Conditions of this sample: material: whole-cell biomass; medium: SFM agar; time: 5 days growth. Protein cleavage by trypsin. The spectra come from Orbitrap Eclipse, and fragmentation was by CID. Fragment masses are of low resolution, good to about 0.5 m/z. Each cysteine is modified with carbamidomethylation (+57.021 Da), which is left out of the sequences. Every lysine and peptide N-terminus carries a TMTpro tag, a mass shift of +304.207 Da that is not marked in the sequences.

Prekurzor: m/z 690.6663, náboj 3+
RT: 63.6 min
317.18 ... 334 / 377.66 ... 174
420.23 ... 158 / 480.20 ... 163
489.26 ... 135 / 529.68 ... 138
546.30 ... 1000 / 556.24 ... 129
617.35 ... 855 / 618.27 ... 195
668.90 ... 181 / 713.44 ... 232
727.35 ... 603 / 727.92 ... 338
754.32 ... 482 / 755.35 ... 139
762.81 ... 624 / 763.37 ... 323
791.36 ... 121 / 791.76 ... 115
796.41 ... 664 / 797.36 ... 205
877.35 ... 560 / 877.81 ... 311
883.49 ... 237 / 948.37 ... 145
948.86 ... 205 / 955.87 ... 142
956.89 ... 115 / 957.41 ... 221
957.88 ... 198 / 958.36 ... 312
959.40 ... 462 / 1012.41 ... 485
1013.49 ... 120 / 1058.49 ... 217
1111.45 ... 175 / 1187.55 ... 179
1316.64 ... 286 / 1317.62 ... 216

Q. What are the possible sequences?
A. DFTQYVEEHAGGDAAR (prob. 0.99)

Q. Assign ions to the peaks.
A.
317.18 → y3
377.66 → y8 2+
420.23 → b1
480.20 → b5 2+
489.26 → y5
546.30 → y6
556.24 → y11 2+
617.35 → y7
618.27 → y7 isotope
727.35 → b9 2+
754.32 → y8
755.35 → y8 isotope
762.81 → b10 2+
791.36 → b11 2+
796.41 → b4
797.36 → b4 isotope
877.35 → b13 2+
883.49 → y9
948.86 → b15 2+
959.40 → b5
1012.41 → y10
1013.49 → y10 isotope
1058.49 → b6
1111.45 → y11
1187.55 → b7
1316.64 → b8
1317.62 → b8 isotope